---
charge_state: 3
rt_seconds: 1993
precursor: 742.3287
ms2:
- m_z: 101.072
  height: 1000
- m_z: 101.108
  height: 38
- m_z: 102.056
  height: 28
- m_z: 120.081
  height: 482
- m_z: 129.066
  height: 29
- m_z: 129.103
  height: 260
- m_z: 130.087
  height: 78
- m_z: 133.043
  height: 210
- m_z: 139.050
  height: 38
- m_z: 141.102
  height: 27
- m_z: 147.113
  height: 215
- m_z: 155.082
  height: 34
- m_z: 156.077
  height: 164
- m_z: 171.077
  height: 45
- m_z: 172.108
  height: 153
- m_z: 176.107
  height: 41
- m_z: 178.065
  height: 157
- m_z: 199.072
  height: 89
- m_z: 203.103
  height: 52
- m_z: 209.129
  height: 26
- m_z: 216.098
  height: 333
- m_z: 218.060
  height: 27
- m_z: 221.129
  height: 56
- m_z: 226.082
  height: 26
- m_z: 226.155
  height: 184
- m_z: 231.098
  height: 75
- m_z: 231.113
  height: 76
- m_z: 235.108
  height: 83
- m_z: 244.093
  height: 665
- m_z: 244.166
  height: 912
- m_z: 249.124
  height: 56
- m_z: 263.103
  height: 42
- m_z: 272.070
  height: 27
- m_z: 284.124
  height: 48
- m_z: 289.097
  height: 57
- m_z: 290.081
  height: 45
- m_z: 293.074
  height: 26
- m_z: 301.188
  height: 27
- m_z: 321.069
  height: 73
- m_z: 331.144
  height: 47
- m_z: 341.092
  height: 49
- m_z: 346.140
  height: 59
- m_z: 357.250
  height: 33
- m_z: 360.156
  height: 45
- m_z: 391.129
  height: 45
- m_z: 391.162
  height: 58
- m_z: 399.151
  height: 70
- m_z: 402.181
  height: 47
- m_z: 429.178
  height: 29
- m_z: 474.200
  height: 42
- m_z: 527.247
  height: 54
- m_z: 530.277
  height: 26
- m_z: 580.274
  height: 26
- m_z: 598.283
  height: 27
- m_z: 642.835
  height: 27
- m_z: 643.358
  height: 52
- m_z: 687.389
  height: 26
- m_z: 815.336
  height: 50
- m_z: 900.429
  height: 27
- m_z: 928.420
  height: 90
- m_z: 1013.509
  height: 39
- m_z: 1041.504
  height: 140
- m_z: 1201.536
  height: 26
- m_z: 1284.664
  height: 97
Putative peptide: [+57.0215]-ADFTEC[+57.0215]C[+57.0215]PADDKAGC[+57.0215]LIPK [40%]
Neutral mass: 2223.964 Da
Identified fragments: 147.113 is y1; 244.166 is y2; 357.250 is y3; 687.389 is y6; 1284.664 is y12; 642.835 is y12²⁺; 129.066 is b1; 244.093 is b2; 391.162 is b3; 129.103 is y1-H2O; 130.087 is y1-NH3; 226.155 is y2-H2O; 226.082 is b2-H2O; 474.200 is b4-H2O; 101.072 is a1; 216.098 is a2; 203.103 is int. TE-CO; 218.060 is int. GC[+57.0215]; 221.129 is int. FT-CO; 231.098 is int. TE; 231.113 is int. FT-H2O; 235.108 is int. DF-CO; 249.124 is int. FT; 263.103 is int. DF; 272.070 is int. EC[+57.0215]-H2O; 284.124 is int. PAD; 289.097 is int. AGC[+57.0215]; 290.081 is int. EC[+57.0215]; 293.074 is int. C[+57.0215]C[+57.0215]-CO; 321.069 is int. C[+57.0215]C[+57.0215]; 331.144 is int. GC[+57.0215]L; 391.129 is int. TEC[+57.0215]; 399.151 is int. PADD; 402.181 is int. AGC[+57.0215]L; 527.247 is int. PADDK; 598.283 is int. PADDKA; 101.108 is immonium K; 102.056 is immonium E; 120.081 is immonium F; 133.043 is immonium C(cam)

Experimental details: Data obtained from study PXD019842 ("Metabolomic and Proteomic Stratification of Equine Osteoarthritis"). Source organism: Equus caballus. Sample details: material: synovial fluid; extract: native (no depletion). enzyme=trypsin. The data come from Q Exactive.